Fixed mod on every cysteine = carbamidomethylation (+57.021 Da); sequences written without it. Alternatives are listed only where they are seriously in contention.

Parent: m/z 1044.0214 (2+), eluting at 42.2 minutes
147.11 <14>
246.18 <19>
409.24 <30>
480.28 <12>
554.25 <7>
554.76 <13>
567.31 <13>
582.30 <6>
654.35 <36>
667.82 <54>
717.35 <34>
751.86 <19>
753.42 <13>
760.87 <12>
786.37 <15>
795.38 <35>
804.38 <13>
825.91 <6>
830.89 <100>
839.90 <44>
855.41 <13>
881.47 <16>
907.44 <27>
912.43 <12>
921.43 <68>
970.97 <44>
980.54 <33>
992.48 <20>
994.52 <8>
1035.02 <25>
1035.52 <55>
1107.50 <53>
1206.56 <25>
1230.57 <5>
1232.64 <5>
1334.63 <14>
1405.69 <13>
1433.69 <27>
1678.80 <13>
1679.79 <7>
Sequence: (-17.03)-QNLSRSWHDVQVSSAYVK
Assignment confidence: very strong, 99%
Formula: C92H139N27O29; Monoisotopic mass: 2086.0232 Da; Precursor mass error: +2.4 ppm; Share of listed intensity explained: 92%; From protein: Tumor protein D54 (TPD52L2, O43399); Position in protein: 91-108; Protein's organism: Homo sapiens; Neutral mass: 2086.028 Da; Order not shown by the fragments: Q1-R5, S6-W7
Annotated peaks:
y1: 147.11
y2: 246.18
y3: 409.24
y4: 480.28
b9++: 554.25
y5: 567.31
b5: 582.30
y6: 654.35
b11++: 667.82
b12++: 717.35
b13-H2O++: 751.86
y7: 753.42
b13++: 760.87
b14-H2O++: 795.38
b14++: 804.38
b15-H2O++: 830.89
b15++: 839.90
b7: 855.41
y8: 881.47
b16-H2O++: 912.43
b16++: 921.43
b17++: 970.97
y9: 980.54
b8: 992.48
parent-H2O++: 1035.02
parent-NH3++: 1035.52
b9: 1107.50
b10: 1206.56
y11: 1232.64
b11: 1334.63
a12: 1405.69
b12: 1433.69
b15: 1678.80

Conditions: Origin (species): Homo sapiens. Peptides were produced with trypsin as the protease. Spectra were acquired by HCD fragmentation.